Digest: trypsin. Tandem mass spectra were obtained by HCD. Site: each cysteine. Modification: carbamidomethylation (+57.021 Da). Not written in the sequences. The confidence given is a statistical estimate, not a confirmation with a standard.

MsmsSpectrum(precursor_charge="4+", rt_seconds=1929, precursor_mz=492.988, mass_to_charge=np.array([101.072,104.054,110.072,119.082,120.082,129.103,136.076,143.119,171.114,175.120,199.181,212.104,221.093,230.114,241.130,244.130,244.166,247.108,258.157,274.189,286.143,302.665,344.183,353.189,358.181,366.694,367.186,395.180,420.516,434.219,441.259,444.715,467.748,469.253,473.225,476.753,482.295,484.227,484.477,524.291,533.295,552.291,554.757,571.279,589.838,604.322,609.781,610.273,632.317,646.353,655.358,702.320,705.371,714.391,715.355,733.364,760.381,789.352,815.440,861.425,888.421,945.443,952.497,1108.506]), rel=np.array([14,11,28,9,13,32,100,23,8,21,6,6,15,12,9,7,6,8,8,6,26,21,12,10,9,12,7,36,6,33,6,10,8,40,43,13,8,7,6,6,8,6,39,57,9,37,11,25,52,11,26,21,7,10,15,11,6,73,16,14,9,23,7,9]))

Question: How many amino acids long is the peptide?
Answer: The peptide is 17 residues long.

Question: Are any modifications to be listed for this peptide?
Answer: None to report.

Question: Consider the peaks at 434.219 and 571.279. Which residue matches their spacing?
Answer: Here the gap is 137.060, a match for histidine (H) with its residue mass of 137.059.

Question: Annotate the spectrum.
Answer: y1 +R 175.12; y2 +V 274.19; y3 +C 434.22; y4 +H 571.28; y4^2 286.14; y5 +M 702.32; y6 +S 789.35; y6^2 395.18; y7 +V 888.42; y7^2 444.72; y8 +G 945.44; y8^2 473.23; y9 +Y 1108.51; y9^2 554.76; b2 +TR 258.16; b5 +GPG 469.25; b6 +Y 632.32; b7 +T 733.36; b7^2 367.19; b8 +Q 861.43; y10-18^2 609.78; y10-17^2 610.27; b2-17 241.13; b7-18 715.36; b7-18^2 358.18; a5 441.26; a6 604.32; a7 705.37; internal-GPG 212.10; internal-GY 221.09; internal-TQ 230.11; internal-GVS 244.13; Imm-Q 101.07; Imm-M 104.05; Imm-H 110.07; Imm-Y 136.08

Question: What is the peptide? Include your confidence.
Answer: TRGPGYTQYGVSMHCVR - almost certain, 99%

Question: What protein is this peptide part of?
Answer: DNA-directed RNA polymerase I subunit RPA2 (POLR1B, Q9H9Y6), residues 200 to 216.